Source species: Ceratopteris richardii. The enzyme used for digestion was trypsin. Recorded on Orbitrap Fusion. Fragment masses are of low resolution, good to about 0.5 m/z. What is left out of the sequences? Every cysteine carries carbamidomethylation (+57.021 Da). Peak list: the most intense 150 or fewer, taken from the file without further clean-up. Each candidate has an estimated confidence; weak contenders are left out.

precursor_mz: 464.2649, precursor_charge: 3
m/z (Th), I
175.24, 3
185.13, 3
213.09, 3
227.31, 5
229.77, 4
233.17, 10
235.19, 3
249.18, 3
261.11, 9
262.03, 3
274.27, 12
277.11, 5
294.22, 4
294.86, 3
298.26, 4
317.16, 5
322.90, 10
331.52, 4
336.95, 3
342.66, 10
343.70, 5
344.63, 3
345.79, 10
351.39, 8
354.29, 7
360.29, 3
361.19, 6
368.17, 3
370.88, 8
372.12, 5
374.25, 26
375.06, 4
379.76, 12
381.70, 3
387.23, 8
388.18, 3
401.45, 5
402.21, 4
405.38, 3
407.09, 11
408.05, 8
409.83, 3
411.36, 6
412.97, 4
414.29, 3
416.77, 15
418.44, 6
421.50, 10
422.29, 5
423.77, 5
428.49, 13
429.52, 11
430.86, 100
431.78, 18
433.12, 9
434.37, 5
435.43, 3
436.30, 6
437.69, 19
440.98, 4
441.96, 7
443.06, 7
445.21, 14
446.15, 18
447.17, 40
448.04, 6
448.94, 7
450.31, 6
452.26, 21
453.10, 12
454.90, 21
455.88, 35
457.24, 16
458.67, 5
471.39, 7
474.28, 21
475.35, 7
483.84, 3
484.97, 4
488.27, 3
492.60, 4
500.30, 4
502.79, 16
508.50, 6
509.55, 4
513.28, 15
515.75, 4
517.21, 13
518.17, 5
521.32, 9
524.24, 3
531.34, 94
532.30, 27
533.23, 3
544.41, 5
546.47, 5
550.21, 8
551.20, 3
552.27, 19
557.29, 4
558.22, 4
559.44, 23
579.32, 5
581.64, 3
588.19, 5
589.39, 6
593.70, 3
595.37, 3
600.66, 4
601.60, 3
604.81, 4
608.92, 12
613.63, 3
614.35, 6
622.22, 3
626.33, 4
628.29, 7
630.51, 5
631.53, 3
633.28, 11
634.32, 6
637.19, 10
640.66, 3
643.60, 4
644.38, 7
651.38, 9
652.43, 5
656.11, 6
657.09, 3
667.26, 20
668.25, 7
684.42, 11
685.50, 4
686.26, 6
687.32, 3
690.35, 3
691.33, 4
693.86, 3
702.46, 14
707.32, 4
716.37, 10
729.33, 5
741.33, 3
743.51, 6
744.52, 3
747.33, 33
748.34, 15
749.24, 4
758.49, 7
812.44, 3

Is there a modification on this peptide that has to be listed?
No reportable modification.

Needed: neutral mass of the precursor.
1389.773 Da, from (m/z − 1.00728) × 3.

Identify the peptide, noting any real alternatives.
HLGVPEGGLGSLVR 0.99

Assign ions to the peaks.
b2-H2O: 233.17
y2: 274.27
y6^2: 322.90
b7^2: 345.79
b8^2: 374.25
y8^2: 379.76
y3: 387.23
y3 isotope: 388.18
b4: 407.09
b9^2: 430.86
y4-NH3: 457.24
y4: 474.28
y4 isotope: 475.35
b11^2: 502.79
y5-H2O: 513.28
y5: 531.34
y5 isotope: 532.30
b12^2: 559.44
b13^2: 608.92
b6: 633.28
b6 isotope: 634.32
y6: 644.38
b7: 690.35
b8: 747.33
b8 isotope: 748.34
y8: 758.49

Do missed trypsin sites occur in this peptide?
It has none.

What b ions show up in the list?
b4, b6, b7, b8, b9, b11, b12 and b13.